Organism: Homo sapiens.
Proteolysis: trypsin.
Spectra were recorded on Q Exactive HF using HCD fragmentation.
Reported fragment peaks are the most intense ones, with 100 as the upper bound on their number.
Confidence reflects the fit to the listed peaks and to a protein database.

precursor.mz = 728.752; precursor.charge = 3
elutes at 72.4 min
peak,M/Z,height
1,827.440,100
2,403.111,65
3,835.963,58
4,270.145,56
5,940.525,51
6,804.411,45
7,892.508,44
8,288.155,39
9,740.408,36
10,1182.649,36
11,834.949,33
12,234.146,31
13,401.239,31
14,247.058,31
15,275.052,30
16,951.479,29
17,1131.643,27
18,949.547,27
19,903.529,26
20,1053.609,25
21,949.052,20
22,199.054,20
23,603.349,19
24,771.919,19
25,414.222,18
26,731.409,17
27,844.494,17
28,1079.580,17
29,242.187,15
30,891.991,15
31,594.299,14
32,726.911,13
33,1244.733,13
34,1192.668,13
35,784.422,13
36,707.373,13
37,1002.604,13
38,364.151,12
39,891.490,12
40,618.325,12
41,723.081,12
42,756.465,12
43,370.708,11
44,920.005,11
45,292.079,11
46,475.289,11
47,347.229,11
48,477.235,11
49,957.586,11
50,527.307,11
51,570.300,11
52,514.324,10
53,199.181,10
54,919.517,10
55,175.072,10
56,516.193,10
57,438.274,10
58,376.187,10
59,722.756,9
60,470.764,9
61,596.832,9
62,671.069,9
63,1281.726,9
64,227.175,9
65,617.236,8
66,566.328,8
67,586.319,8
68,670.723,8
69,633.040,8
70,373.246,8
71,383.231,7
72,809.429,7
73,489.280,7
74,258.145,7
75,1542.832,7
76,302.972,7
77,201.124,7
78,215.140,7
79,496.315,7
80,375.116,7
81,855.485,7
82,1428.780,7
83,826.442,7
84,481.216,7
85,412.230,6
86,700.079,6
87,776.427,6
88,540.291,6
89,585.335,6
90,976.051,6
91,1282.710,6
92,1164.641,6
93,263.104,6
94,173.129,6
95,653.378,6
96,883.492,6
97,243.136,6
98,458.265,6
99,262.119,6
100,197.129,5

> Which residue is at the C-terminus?
K, lysine.

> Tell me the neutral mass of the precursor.
Result 2183.234 Da; calc: (m/z − 1.00728) × 3.

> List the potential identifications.
SSILLKNFVELISHQQLSK, 0.99

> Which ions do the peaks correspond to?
{"int. SI-CO": 173.129, "b2": 175.072, "int. IL-CO": 199.181, "int. SI": 201.124, "int. EL-CO": 215.140, "int. IL": 227.175, "y2": 234.146, "int. LK": 242.187, "int. EL": 243.136, "int. NF": 262.119, "b3-H2O": 270.145, "b3": 288.155, "y3": 347.229, "y6^2+": 370.708, "a4": 373.246, "int. FVE": 376.187, "b4-H2O": 383.231, "b4": 401.239, "y7^2+": 414.222, "y4-NH3": 458.265, "y8^2+": 470.764, "y4": 475.289, "int. SHQQ": 481.216, "int. KNFV": 489.280, "b5-H2O": 496.315, "b5": 514.324, "y9^2+": 527.307, "b10^2+": 566.328, "y5-H2O": 585.335, "y5-NH3": 586.319, "y5": 603.349, "y16^3+": 633.040, "p-H2O^3+": 722.756, "p-NH3^3+": 723.081, "y6": 740.408, "b7": 756.465, "y13^2+": 771.919, "y7-H2O": 809.429, "y7": 827.440, "y14^2+": 835.963, "b15^2+": 855.485, "y15^2+": 892.508, "b8": 903.529, "b16^2+": 919.517, "y8": 940.525, "y16^2+": 949.052, "y16^2+ M+1": 949.547, "b17^2+": 976.051, "b9": 1002.604, "y9": 1053.609, "b10": 1131.643, "y10-H2O": 1164.641, "y10": 1182.649, "b11": 1244.733, "y11": 1281.726, "y12": 1428.780, "y13": 1542.832}